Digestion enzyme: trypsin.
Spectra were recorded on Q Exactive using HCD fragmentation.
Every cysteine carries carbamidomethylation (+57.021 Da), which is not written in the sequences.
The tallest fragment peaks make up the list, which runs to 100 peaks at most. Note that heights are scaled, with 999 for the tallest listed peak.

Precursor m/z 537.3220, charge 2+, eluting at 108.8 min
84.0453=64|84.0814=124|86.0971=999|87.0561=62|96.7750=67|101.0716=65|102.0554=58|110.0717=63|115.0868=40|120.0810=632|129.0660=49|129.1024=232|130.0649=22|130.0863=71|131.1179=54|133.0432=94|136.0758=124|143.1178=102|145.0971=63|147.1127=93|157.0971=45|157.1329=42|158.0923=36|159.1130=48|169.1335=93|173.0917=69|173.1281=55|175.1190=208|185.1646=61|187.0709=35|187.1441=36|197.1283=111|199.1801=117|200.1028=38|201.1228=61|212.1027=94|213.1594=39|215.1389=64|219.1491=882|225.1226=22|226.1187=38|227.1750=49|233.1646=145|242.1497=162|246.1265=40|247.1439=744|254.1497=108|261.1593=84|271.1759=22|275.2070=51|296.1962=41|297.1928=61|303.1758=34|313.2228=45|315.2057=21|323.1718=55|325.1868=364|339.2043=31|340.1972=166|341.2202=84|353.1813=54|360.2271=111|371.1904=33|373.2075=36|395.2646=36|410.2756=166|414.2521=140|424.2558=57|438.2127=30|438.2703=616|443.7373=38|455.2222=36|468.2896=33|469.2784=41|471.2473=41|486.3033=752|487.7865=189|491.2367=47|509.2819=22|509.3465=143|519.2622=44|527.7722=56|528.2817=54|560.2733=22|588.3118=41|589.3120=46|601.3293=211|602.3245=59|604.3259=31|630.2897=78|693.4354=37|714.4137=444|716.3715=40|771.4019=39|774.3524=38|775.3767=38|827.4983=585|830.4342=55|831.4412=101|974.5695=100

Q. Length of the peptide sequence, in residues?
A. The peptide has 9 residues.

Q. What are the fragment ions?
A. 147.1127: y1 +K | 275.2070: y2 +K | 486.3033: y4 +PN | 601.3293: y5 +D | 714.4137: y6 +I | 827.4983: y7 +I | 414.2521: y7²⁺ | 974.5695: y8 +F | 487.7865: y8²⁺ | 247.1439: b2 +VF | 360.2271: b3 +I | 129.1024: y1-H2O | 130.0863: y1-NH3 | 468.2896: y4-H2O | 469.2784: y4-NH3 | 219.1491: a2 | 199.1801: II-CO internal | 212.1027: PN internal | 227.1750: II internal | 233.1646: FI-CO internal | 261.1593: FI internal | 340.1972: PNK internal | 455.2222: DPNK internal | 84.0814: Imm-K-NH3 | 86.0971: Imm-L/I | 87.0561: Imm-N | 120.0810: Imm-F

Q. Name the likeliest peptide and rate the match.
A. {"VFIIDPNKK": "99%"}

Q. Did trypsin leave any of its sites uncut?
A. Missed cleavages: 1; C-terminal to K8.

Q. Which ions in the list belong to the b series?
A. b2 and b3.